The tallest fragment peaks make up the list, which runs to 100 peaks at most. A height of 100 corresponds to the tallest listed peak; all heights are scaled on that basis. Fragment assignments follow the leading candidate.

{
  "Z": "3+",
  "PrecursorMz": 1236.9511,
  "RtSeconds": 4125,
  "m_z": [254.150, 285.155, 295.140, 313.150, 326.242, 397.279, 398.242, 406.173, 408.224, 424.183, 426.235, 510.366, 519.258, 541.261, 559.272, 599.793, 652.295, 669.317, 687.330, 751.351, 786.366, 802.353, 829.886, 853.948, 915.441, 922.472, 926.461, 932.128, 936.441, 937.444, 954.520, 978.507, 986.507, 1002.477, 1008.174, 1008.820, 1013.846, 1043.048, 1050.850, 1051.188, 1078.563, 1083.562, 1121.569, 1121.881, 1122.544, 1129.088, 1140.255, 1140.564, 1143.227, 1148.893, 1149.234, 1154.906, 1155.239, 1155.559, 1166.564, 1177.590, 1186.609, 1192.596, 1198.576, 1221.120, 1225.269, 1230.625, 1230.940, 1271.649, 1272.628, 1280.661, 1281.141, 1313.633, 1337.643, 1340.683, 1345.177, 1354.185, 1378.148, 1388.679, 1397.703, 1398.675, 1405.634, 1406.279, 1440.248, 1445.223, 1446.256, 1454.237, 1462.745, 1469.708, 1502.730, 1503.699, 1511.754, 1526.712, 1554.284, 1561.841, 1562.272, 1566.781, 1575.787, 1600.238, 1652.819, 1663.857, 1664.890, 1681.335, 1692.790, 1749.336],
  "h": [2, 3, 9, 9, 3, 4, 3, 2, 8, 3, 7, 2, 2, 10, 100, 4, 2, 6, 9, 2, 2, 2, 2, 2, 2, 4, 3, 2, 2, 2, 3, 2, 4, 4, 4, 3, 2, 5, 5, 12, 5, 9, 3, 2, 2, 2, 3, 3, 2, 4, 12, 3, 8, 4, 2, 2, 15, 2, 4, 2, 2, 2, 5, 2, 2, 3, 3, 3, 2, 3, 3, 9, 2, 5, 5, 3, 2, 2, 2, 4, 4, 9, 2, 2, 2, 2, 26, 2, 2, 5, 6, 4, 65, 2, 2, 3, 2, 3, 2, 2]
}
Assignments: 313.150 (internal-PGGT), 326.242 (b3), 397.279 (b4), 426.235 (internal-PGGTL), 510.366 (b5), 541.261 (y6-H2O), 559.272 (y6), 669.317 (y7-H2O), 687.330 (y7), 802.353 (y8), 853.948 (b14^2+), 915.441 (y9), 922.472 (b15^2+), 954.520 (b8), 986.507 (b16^2+), 1002.477 (y10), 1043.048 (b17^2+), 1078.563 (b18^2+), 1083.562 (b9), 1129.088 (b19^2+), 1177.590 (b20-H2O^2+), 1186.609 (b20^2+), 1221.120 (b21-H2O^2+), 1230.940 (precursor-H2O^3+), 1271.649 (b22-H2O^2+), 1280.661 (b22^2+), 1313.633 (y24^2+), 1337.643 (y13), 1345.177 (b23-H2O^2+), 1354.185 (b23^2+), 1378.148 (y25^2+), 1388.679 (b24-H2O^2+), 1397.703 (b24^2+), 1445.223 (b25-H2O^2+), 1454.237 (b25^2+), 1502.730 (b26-H2O^2+), 1511.754 (b26^2+), 1526.712 (y27^2+), 1566.781 (b27-H2O^2+), 1575.787 (b27^2+), 1600.238 (y28^2+), 1652.819 (b29^2+), 1681.335 (b30^2+)
Rank 1: VLLALFC(cam)HEPC(cam)RPLHQLATDSTFSLDQPGGTLD (very strong)
PTMs: carbamidomethylation on C7 and carbamidomethylation on C11
Elemental formula: C163H254N44O51S2
Calculated monoisotopic mass: 3707.8076 Da
Precursor error: +6.4 ppm
Matched intensity: 67%
Bonds covered: 21 of 32
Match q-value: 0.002
Organism: Homo sapiens
Order not fixed by the main ion series: V1-L3, C7-H8, P10-L14, S21-T22, P28-G29, T31-D33

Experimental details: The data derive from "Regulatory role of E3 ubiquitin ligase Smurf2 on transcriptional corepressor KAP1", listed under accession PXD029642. Species sampled: Homo sapiens. Recorded for this sample: strain: HEK293T; material: cells; genotype: FLAG-KAP1 overexpression. Proteins were subjected to digestion with trypsin. MS instrument: Q Exactive | fragmentation: HCD.